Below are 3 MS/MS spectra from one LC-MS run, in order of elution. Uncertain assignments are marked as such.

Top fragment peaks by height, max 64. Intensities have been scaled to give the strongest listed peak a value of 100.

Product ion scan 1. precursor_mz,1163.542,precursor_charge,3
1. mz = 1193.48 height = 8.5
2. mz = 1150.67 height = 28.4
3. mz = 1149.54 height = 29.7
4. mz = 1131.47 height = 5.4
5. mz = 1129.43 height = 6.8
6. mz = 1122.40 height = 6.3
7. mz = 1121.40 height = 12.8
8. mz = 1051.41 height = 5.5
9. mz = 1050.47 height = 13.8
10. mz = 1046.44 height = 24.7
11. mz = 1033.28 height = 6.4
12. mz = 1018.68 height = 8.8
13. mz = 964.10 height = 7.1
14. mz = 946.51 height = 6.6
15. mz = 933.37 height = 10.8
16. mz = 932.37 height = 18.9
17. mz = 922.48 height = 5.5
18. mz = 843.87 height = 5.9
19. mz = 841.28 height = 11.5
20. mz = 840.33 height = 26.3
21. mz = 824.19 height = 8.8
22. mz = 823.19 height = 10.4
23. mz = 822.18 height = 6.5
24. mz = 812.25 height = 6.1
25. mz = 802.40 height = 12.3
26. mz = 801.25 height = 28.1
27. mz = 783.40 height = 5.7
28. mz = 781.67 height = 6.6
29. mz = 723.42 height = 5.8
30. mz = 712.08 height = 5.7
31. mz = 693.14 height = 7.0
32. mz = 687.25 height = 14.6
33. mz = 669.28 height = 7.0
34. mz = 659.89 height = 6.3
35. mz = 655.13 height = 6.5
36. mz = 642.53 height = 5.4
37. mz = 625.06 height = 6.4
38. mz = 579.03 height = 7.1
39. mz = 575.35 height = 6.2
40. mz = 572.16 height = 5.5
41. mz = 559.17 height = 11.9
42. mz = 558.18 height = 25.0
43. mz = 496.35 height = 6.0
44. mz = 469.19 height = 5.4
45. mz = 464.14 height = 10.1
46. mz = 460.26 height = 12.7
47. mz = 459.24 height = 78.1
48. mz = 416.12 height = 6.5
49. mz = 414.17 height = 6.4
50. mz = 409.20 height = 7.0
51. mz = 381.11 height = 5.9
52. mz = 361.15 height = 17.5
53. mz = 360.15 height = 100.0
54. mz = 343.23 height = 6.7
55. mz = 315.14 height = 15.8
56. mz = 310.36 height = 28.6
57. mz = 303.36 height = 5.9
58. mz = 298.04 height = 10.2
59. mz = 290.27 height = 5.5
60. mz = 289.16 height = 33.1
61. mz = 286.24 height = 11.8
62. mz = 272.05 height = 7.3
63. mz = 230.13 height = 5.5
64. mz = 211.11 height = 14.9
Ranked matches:
- GKYDDNFPLVVWQTGSGTQSNM[+15.9949]NMNEVVANR selected as M+1	80%
Assigned peaks:
1. mz = 1193.48 height = 8.5 annotation = y10
2. mz = 1150.67 height = 28.4 annotation = unknown
3. mz = 1149.54 height = 29.7 annotation = b10
4. mz = 1131.47 height = 5.4 annotation = b10-H2O
5. mz = 1129.43 height = 6.8 annotation = unknown
6. mz = 1122.40 height = 6.3 annotation = unknown
7. mz = 1121.40 height = 12.8 annotation = unknown
8. mz = 1051.41 height = 5.5 annotation = b9 M+1
9. mz = 1050.47 height = 13.8 annotation = b9
10. mz = 1046.44 height = 24.7 annotation = y9
11. mz = 1033.28 height = 6.4 annotation = unknown
12. mz = 1018.68 height = 8.8 annotation = unknown
13. mz = 964.10 height = 7.1 annotation = unknown
14. mz = 946.51 height = 6.6 annotation = unknown
15. mz = 933.37 height = 10.8 annotation = y8 M+1
16. mz = 932.37 height = 18.9 annotation = y8
17. mz = 922.48 height = 5.5 annotation = unknown
18. mz = 843.87 height = 5.9 annotation = unknown
19. mz = 841.28 height = 11.5 annotation = b7 M+1
20. mz = 840.33 height = 26.3 annotation = b7
21. mz = 824.19 height = 8.8 annotation = unknown
22. mz = 823.19 height = 10.4 annotation = unknown
23. mz = 822.18 height = 6.5 annotation = unknown
24. mz = 812.25 height = 6.1 annotation = unknown
25. mz = 802.40 height = 12.3 annotation = y7 M+1
26. mz = 801.25 height = 28.1 annotation = y7
27. mz = 783.40 height = 5.7 annotation = y7-H2O
28. mz = 781.67 height = 6.6 annotation = unknown
29. mz = 723.42 height = 5.8 annotation = unknown
30. mz = 712.08 height = 5.7 annotation = unknown
31. mz = 693.14 height = 7.0 annotation = b6
32. mz = 687.25 height = 14.6 annotation = y6
33. mz = 669.28 height = 7.0 annotation = y6-H2O
34. mz = 659.89 height = 6.3 annotation = unknown
35. mz = 655.13 height = 6.5 annotation = unknown
36. mz = 642.53 height = 5.4 annotation = unknown
37. mz = 625.06 height = 6.4 annotation = unknown
38. mz = 579.03 height = 7.1 annotation = unknown
39. mz = 575.35 height = 6.2 annotation = b10^2
40. mz = 572.16 height = 5.5 annotation = unknown
41. mz = 559.17 height = 11.9 annotation = y5 M+1
42. mz = 558.18 height = 25.0 annotation = y5
43. mz = 496.35 height = 6.0 annotation = unknown
44. mz = 469.19 height = 5.4 annotation = b8^2
45. mz = 464.14 height = 10.1 annotation = b4
46. mz = 460.26 height = 12.7 annotation = y4 M+1
47. mz = 459.24 height = 78.1 annotation = y4
48. mz = 416.12 height = 6.5 annotation = unknown
49. mz = 414.17 height = 6.4 annotation = unknown
50. mz = 409.20 height = 7.0 annotation = unknown
51. mz = 381.11 height = 5.9 annotation = unknown
52. mz = 361.15 height = 17.5 annotation = y3 M+1
53. mz = 360.15 height = 100.0 annotation = y3
54. mz = 343.23 height = 6.7 annotation = y3-NH3
55. mz = 315.14 height = 15.8 annotation = unknown
56. mz = 310.36 height = 28.6 annotation = unknown
57. mz = 303.36 height = 5.9 annotation = unknown
58. mz = 298.04 height = 10.2 annotation = unknown
59. mz = 290.27 height = 5.5 annotation = unknown
60. mz = 289.16 height = 33.1 annotation = y2
61. mz = 286.24 height = 11.8 annotation = unknown
62. mz = 272.05 height = 7.3 annotation = y2-NH3
63. mz = 230.13 height = 5.5 annotation = y4^2
64. mz = 211.11 height = 14.9 annotation = unknown

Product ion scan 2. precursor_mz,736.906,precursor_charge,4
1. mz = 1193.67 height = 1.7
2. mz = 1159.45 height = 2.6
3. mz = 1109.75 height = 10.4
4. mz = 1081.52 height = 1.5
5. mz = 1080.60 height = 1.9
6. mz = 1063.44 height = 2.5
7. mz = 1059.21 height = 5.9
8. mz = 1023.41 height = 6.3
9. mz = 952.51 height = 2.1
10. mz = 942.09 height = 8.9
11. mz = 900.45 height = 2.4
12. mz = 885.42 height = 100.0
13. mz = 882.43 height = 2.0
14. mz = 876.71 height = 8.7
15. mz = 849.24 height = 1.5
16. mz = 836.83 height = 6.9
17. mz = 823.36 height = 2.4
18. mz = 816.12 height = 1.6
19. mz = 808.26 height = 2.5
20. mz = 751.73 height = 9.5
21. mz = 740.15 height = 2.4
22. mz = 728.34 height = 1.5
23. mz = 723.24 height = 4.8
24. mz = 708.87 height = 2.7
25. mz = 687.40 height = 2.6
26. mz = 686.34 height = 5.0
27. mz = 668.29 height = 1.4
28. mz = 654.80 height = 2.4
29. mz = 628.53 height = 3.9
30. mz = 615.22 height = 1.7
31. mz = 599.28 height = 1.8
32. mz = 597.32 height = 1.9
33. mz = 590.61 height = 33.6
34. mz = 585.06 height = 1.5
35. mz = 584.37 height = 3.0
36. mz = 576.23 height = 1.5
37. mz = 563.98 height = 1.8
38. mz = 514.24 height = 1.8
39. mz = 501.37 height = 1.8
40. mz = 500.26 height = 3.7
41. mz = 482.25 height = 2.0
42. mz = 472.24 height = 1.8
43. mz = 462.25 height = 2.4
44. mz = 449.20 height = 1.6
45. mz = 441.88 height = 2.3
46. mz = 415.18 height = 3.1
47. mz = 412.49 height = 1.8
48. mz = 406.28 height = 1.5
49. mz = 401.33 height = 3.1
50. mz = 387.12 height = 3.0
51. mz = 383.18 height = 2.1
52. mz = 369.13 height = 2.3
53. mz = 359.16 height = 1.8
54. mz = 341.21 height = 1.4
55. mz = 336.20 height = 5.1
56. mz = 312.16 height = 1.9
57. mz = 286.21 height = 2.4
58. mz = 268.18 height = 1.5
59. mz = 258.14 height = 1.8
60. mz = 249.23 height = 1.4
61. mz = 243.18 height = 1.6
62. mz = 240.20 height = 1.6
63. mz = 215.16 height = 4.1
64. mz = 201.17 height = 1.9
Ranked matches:
- LTNGIEVTAYIPGIGHN[+0.9840]LQEHSVVLIR	65%
- LTN[+0.9840]GIEVTAYIPGIGHNLQEHSVVLIR	25%
Protein's organism: Bacillus subtilis
Assigned peaks for the first candidate:
1. mz = 1193.67 height = 1.7 annotation = unknown
2. mz = 1159.45 height = 2.6 annotation = y21^2
3. mz = 1109.75 height = 10.4 annotation = y20^2
4. mz = 1081.52 height = 1.5 annotation = unknown
5. mz = 1080.60 height = 1.9 annotation = unknown
6. mz = 1063.44 height = 2.5 annotation = unknown
7. mz = 1059.21 height = 5.9 annotation = y19^2
8. mz = 1023.41 height = 6.3 annotation = unknown
9. mz = 952.51 height = 2.1 annotation = y8
10. mz = 942.09 height = 8.9 annotation = y17^2
11. mz = 900.45 height = 2.4 annotation = unknown
12. mz = 885.42 height = 100.0 annotation = y16^2
13. mz = 882.43 height = 2.0 annotation = b9-NH3
14. mz = 876.71 height = 8.7 annotation = b17^2 or y16-H2O^2
15. mz = 849.24 height = 1.5 annotation = unknown
16. mz = 836.83 height = 6.9 annotation = unknown
17. mz = 823.36 height = 2.4 annotation = y7
18. mz = 816.12 height = 1.6 annotation = unknown
19. mz = 808.26 height = 2.5 annotation = unknown
20. mz = 751.73 height = 9.5 annotation = y13^2
21. mz = 740.15 height = 2.4 annotation = unknown
22. mz = 728.34 height = 1.5 annotation = unknown
23. mz = 723.24 height = 4.8 annotation = unknown
24. mz = 708.87 height = 2.7 annotation = unknown
25. mz = 687.40 height = 2.6 annotation = y6 M+1
26. mz = 686.34 height = 5.0 annotation = y6
27. mz = 668.29 height = 1.4 annotation = unknown
28. mz = 654.80 height = 2.4 annotation = unknown
29. mz = 628.53 height = 3.9 annotation = unknown
30. mz = 615.22 height = 1.7 annotation = unknown
31. mz = 599.28 height = 1.8 annotation = unknown
32. mz = 597.32 height = 1.9 annotation = unknown
33. mz = 590.61 height = 33.6 annotation = y16^3
34. mz = 585.06 height = 1.5 annotation = unknown
35. mz = 584.37 height = 3.0 annotation = unknown
36. mz = 576.23 height = 1.5 annotation = unknown
37. mz = 563.98 height = 1.8 annotation = unknown
38. mz = 514.24 height = 1.8 annotation = unknown
39. mz = 501.37 height = 1.8 annotation = unknown
40. mz = 500.26 height = 3.7 annotation = y4
41. mz = 482.25 height = 2.0 annotation = unknown
42. mz = 472.24 height = 1.8 annotation = unknown
43. mz = 462.25 height = 2.4 annotation = unknown
44. mz = 449.20 height = 1.6 annotation = unknown
45. mz = 441.88 height = 2.3 annotation = unknown
46. mz = 415.18 height = 3.1 annotation = unknown
47. mz = 412.49 height = 1.8 annotation = unknown
48. mz = 406.28 height = 1.5 annotation = unknown
49. mz = 401.33 height = 3.1 annotation = y3
50. mz = 387.12 height = 3.0 annotation = unknown
51. mz = 383.18 height = 2.1 annotation = unknown
52. mz = 369.13 height = 2.3 annotation = b4-NH3
53. mz = 359.16 height = 1.8 annotation = unknown
54. mz = 341.21 height = 1.4 annotation = unknown
55. mz = 336.20 height = 5.1 annotation = unknown
56. mz = 312.16 height = 1.9 annotation = unknown
57. mz = 286.21 height = 2.4 annotation = unknown
58. mz = 268.18 height = 1.5 annotation = unknown
59. mz = 258.14 height = 1.8 annotation = unknown
60. mz = 249.23 height = 1.4 annotation = unknown
61. mz = 243.18 height = 1.6 annotation = unknown
62. mz = 240.20 height = 1.6 annotation = unknown
63. mz = 215.16 height = 4.1 annotation = b2
64. mz = 201.17 height = 1.9 annotation = unknown

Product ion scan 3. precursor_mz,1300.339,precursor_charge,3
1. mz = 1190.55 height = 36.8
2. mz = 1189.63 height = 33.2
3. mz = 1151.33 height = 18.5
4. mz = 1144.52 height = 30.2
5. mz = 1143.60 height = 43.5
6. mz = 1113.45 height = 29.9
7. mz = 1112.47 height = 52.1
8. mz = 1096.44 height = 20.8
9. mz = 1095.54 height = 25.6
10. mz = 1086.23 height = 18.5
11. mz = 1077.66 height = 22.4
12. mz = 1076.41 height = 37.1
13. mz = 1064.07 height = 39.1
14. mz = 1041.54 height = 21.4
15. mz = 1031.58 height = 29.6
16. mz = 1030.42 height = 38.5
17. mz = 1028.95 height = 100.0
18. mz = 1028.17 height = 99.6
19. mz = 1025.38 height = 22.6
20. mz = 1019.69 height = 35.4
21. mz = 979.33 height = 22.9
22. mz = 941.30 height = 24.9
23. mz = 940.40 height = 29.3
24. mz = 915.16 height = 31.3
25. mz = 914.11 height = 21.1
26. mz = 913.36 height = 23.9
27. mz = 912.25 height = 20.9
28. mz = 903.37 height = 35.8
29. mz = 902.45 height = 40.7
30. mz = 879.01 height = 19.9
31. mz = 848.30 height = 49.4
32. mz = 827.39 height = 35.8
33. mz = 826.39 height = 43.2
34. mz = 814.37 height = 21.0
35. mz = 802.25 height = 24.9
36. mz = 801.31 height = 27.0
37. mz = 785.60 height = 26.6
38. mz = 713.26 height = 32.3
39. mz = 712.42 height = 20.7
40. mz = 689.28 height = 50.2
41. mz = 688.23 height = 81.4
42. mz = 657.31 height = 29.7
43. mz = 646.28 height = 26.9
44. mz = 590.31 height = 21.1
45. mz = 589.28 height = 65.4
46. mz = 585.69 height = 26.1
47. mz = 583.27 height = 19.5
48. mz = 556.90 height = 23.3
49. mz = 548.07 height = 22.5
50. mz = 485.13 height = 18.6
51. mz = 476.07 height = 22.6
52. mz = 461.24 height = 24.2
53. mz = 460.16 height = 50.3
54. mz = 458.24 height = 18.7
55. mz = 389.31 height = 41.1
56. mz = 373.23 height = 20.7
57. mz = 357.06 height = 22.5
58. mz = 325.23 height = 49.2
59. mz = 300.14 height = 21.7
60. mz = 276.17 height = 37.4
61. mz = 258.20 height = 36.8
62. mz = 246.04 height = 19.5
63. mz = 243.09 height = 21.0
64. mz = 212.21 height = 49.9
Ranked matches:
- SVLSAK[+70.0419]GLNTAVGDEGGFAPNLGSNEEALQTIVEAIEK	85%
Protein's organism: Bacillus subtilis | Residues whose order the peaks leave open: S1-L3, S4-A5, K6-G7, V12-G16, G17-A19, P20-N21, L22-A28, E37-K38
Assigned peaks:
1. mz = 1190.55 height = 36.8 annotation = unknown
2. mz = 1189.63 height = 33.2 annotation = unknown
3. mz = 1151.33 height = 18.5 annotation = unknown
4. mz = 1144.52 height = 30.2 annotation = y10 M+1
5. mz = 1143.60 height = 43.5 annotation = y10
6. mz = 1113.45 height = 29.9 annotation = unknown
7. mz = 1112.47 height = 52.1 annotation = b11
8. mz = 1096.44 height = 20.8 annotation = b11-NH3 M+1
9. mz = 1095.54 height = 25.6 annotation = b11-NH3
10. mz = 1086.23 height = 18.5 annotation = unknown
11. mz = 1077.66 height = 22.4 annotation = unknown
12. mz = 1076.41 height = 37.1 annotation = unknown
13. mz = 1064.07 height = 39.1 annotation = unknown
14. mz = 1041.54 height = 21.4 annotation = b10
15. mz = 1031.58 height = 29.6 annotation = y9 M+1
16. mz = 1030.42 height = 38.5 annotation = y9
17. mz = 1028.95 height = 100.0 annotation = b21^2
18. mz = 1028.17 height = 99.6 annotation = y19^2
19. mz = 1025.38 height = 22.6 annotation = unknown
20. mz = 1019.69 height = 35.4 annotation = unknown
21. mz = 979.33 height = 22.9 annotation = unknown
22. mz = 941.30 height = 24.9 annotation = unknown
23. mz = 940.40 height = 29.3 annotation = b9
24. mz = 915.16 height = 31.3 annotation = unknown
25. mz = 914.11 height = 21.1 annotation = unknown
26. mz = 913.36 height = 23.9 annotation = unknown
27. mz = 912.25 height = 20.9 annotation = unknown
28. mz = 903.37 height = 35.8 annotation = unknown
29. mz = 902.45 height = 40.7 annotation = y8
30. mz = 879.01 height = 19.9 annotation = unknown
31. mz = 848.30 height = 49.4 annotation = unknown
32. mz = 827.39 height = 35.8 annotation = unknown
33. mz = 826.39 height = 43.2 annotation = b8
34. mz = 814.37 height = 21.0 annotation = unknown
35. mz = 802.25 height = 24.9 annotation = unknown
36. mz = 801.31 height = 27.0 annotation = y7
37. mz = 785.60 height = 26.6 annotation = b16^2
38. mz = 713.26 height = 32.3 annotation = b7
39. mz = 712.42 height = 20.7 annotation = unknown
40. mz = 689.28 height = 50.2 annotation = unknown
41. mz = 688.23 height = 81.4 annotation = y6
42. mz = 657.31 height = 29.7 annotation = unknown
43. mz = 646.28 height = 26.9 annotation = unknown
44. mz = 590.31 height = 21.1 annotation = y5 M+1
45. mz = 589.28 height = 65.4 annotation = y5
46. mz = 585.69 height = 26.1 annotation = unknown
47. mz = 583.27 height = 19.5 annotation = unknown
48. mz = 556.90 height = 23.3 annotation = b11^2
49. mz = 548.07 height = 22.5 annotation = unknown
50. mz = 485.13 height = 18.6 annotation = unknown
51. mz = 476.07 height = 22.6 annotation = unknown
52. mz = 461.24 height = 24.2 annotation = unknown
53. mz = 460.16 height = 50.3 annotation = y4
54. mz = 458.24 height = 18.7 annotation = b5
55. mz = 389.31 height = 41.1 annotation = y3
56. mz = 373.23 height = 20.7 annotation = unknown
57. mz = 357.06 height = 22.5 annotation = b7^2
58. mz = 325.23 height = 49.2 annotation = unknown
59. mz = 300.14 height = 21.7 annotation = b3
60. mz = 276.17 height = 37.4 annotation = y2
61. mz = 258.20 height = 36.8 annotation = unknown
62. mz = 246.04 height = 19.5 annotation = unknown
63. mz = 243.09 height = 21.0 annotation = unknown
64. mz = 212.21 height = 49.9 annotation = unknown

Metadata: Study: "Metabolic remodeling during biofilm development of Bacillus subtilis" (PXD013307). Material from Bacillus subtilis subsp. subtilis NCIB 3610 = ATCC 6051 = DSM 10 was analysed. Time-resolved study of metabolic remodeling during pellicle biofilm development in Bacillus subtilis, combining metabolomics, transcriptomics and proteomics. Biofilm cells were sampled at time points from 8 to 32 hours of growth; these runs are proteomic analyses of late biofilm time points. Conditions of this sample: strain: NCIB 3610; material: pellicle biofilm cells; time: 28 h. Digestion enzyme: trypsin. Ion dissociation was performed by HCD. MS2 resolution: low (0.5 m/z tolerance).